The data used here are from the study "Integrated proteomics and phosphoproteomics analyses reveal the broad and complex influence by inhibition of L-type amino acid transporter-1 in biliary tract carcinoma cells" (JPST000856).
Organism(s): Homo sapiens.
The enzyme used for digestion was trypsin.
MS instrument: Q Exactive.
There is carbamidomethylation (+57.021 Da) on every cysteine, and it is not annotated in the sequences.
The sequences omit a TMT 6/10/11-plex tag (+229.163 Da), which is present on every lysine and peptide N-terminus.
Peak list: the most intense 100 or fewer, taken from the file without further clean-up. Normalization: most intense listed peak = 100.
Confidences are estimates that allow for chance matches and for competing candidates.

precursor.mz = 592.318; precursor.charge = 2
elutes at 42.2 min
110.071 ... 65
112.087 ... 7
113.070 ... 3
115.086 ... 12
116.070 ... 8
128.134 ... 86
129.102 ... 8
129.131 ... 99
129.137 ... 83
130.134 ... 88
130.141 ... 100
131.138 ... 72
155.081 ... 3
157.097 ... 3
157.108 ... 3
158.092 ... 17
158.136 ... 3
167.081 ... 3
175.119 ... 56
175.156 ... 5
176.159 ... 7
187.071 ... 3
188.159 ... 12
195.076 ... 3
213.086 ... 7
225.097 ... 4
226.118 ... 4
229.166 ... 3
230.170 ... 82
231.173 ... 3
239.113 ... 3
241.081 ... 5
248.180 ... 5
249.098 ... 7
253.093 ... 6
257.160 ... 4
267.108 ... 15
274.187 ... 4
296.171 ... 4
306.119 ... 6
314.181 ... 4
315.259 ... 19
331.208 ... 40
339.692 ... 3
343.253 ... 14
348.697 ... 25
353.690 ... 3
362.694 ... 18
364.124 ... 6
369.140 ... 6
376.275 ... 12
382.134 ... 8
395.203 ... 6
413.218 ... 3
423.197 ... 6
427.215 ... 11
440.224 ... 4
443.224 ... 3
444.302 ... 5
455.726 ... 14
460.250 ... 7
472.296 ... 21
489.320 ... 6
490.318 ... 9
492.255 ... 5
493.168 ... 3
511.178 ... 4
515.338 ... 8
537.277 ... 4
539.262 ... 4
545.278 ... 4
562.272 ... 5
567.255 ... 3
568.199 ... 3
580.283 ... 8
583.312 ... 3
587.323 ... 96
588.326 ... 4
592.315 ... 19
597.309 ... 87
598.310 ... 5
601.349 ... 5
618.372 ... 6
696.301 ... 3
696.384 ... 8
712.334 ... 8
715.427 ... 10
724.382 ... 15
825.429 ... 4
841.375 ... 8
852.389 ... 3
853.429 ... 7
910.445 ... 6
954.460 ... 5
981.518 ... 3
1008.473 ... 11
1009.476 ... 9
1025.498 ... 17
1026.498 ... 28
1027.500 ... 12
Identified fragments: 175.119 y1, 274.187 y2, 331.208 y3, 460.250 y4, 597.309 y5, 712.334 y6, 841.375 y7, 343.253 b1, 472.296 b2, 587.323 b3, 724.382 b4, 362.694 b4²⁺, 853.429 b5, 427.215 b5²⁺, 910.445 b6, 455.726 b6²⁺, 157.108 y1-H2O, 158.092 y1-NH3, 257.160 y2-NH3, 314.181 y3-NH3, 443.224 y4-NH3, 580.283 y5-NH3, 353.690 b4-H2O²⁺, 315.259 a1, 444.302 a2, 696.384 a4, 825.429 a5, 583.312 precursor-H2O²⁺, 592.315 precursor²⁺, 129.102 internal-GV-CO, 157.097 internal-GV, 187.071 internal-EG, 225.097 internal-N(+0.98)H-CO, 239.113 internal-HE-CO, 249.098 internal-HE-H2O, 253.093 internal-N(+0.98)H, 267.108 internal-HE, 364.124 internal-EN(+0.98)H-H2O, 382.134 internal-EN(+0.98)H, 423.197 internal-HEGV, 511.178 internal-EN(+0.98)HE, 110.071 imm(H), 112.087 imm(R-NH3), 230.170 intact tag, 128.134 tag reporter, 129.131 tag reporter, 129.137 tag reporter, 130.134 tag reporter, 130.141 tag reporter, 131.138 tag reporter, 231.173 intact tag isotope, 588.326 b3 isotope, 598.310 y5 isotope
Candidates, best first:
1. IEN(+0.98)HEGVR, probability 99%
Modified residues: deamidation on N3
Chemical formula: C47[13C]4H83N14[15N]O17
Monoisotopic mass: 1182.6196 Da
Intensity explained: 80%
Backbone bonds with an ion: 7 of 7
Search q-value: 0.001
Protein match: Pyruvate kinase PKM (PKM, P14618)
Residues: 271-278
Order not fixed by the main ion series: none